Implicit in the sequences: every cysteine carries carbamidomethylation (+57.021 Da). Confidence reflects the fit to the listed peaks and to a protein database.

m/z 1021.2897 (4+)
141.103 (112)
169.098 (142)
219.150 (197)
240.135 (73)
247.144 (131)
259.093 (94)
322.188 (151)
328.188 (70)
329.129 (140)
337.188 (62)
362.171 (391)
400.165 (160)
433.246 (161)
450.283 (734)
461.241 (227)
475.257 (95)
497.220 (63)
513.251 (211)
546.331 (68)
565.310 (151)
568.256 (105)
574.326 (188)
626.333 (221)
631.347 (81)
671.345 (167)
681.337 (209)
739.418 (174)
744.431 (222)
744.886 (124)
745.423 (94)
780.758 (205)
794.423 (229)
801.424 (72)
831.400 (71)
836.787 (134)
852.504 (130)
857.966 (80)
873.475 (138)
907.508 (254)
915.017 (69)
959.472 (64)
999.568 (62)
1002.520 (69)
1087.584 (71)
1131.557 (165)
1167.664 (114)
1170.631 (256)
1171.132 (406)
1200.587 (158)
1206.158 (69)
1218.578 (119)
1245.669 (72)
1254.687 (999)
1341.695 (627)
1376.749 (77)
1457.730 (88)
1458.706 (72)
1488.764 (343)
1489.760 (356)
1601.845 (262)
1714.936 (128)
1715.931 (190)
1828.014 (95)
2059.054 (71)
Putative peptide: FVDVLGLEEESLGSVPAPACALLLLFPLTAQHEN(+0.98)FRK (98%)
Monoisotopic mass: 4081.1234 Da; Intensity explained: 82%; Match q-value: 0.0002; Source protein: Ubiquitin carboxyl-terminal hydrolase isozyme L1 (UCHL1, P09936); Protein positions: 28-64; Taxon: Homo sapiens; Observed mass: 4081.130 Da; Order taken from the database: F1-V2, S11-V15, P18-L22, P27-A30, Q31-E33, F35-K37
Fragment annotation: 141.103 [int PA-CO], 169.098 [int PA], 219.150 [a2], 240.135 [int APA], 247.144 [b2], 259.093 [int EE], 328.188 [int DVL], 329.129 [int PAC], 337.188 [int PAPA], 362.171 [b3], 400.165 [int APAC], 433.246 [a4], 450.283 [y3], 461.241 [b4], 497.220 [int PAPAC], 513.251 [int PACAL], 546.331 [a5], 565.310 [y4], 568.256 [int PAPACA], 574.326 [b5], 626.333 [int PACALL], 631.347 [b6], 671.345 [y11++], 744.431 [b7], 744.886 [y12++], 780.758 [y20+++], 801.424 [y13++], 836.787 [y22+++], 857.966 [y14++], 873.475 [b8], 959.472 [y7], 1002.520 [b9], 1131.557 [b10], 1170.631 [y20++], 1171.132 [y20++ 13C], 1200.587 [b11-H2O], 1206.158 [y21++], 1245.669 [y22-H2O++], 1254.687 [y22++], 1341.695 [y11], 1457.730 [b14-H2O], 1488.764 [y12], 1489.760 [y12 13C], 1601.845 [y13], 1714.936 [y14], 1715.931 [y14 13C], 1828.014 [y15]

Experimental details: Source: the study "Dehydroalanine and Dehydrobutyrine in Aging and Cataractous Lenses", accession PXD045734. Source organism: Homo sapiens. The sample was digested using trypsin. Fragmentation was carried out by HCD, with Q Exactive as the instrument.